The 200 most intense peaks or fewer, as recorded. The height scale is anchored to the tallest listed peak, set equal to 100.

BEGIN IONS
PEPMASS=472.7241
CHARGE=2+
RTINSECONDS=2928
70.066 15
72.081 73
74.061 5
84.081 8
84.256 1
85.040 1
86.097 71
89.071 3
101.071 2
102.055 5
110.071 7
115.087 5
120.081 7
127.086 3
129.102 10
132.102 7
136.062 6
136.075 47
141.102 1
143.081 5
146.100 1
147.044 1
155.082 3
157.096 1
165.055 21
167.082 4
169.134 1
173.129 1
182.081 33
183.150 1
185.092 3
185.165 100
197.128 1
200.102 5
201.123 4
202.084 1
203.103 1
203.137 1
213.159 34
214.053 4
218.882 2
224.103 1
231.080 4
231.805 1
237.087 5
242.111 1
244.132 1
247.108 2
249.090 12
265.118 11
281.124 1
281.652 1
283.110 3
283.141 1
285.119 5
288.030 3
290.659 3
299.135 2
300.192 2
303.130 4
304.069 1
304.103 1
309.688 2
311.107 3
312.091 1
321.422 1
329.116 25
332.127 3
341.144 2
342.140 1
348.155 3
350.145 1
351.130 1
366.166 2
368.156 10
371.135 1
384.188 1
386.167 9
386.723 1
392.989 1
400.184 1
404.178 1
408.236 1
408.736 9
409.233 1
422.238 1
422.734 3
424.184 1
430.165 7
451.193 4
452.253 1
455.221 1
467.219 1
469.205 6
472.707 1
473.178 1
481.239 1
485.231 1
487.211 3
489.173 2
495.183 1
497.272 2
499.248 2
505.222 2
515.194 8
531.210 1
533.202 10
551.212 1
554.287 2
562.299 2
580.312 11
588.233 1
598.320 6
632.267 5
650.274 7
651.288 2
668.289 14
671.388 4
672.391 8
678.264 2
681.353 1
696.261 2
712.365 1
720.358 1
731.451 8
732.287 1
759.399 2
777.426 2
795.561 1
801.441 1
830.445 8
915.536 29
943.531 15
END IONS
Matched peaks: y1 (182.081); y2 (329.116); y3 (430.165); y4 (531.210); y5 (588.233); y7 (732.287); b2 (213.159); b3 (300.192); y2-CH4SO (265.118); y2-H2O (311.107); y3-CH4SO (366.166); y7-CH4SO (668.289); b6-H2O (497.272); b7-H2O (598.320); a2 (185.165); int LS-CO (173.129); int TT-H2O (185.092); int LS (201.123); int SGG (202.084); int TT (203.103); int TM[+15.9949]-H2O (231.080); int TM[+15.9949] (249.090); int SGGT (303.130); imm. V (72.081); imm. T (74.061); imm. L/I (86.097); imm. Y (136.075)
Plausible peptides:
1. VLSGGTTM[+15.9949]Y (almost certain)
Modifications: oxidation on M8
Calculated monoisotopic mass: 943.4321 Da
Precursor mass error: +1.7 ppm
Matched intensity: 55%
Bonds covered: 7 of 8
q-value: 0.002
Precursor neutral mass: 943.434 Da
Residues the ladder does not order: V1-L2

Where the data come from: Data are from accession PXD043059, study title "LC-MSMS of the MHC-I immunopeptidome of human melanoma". This sample is of Homo sapiens origin. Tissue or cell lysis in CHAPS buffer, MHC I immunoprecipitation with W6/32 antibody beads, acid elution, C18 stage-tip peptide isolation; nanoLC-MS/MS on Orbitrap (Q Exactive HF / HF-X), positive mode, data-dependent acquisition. Conditions of this sample: extract: MHC class I immunoprecipitated peptides. The analysis was done without digesting the sample with a protease.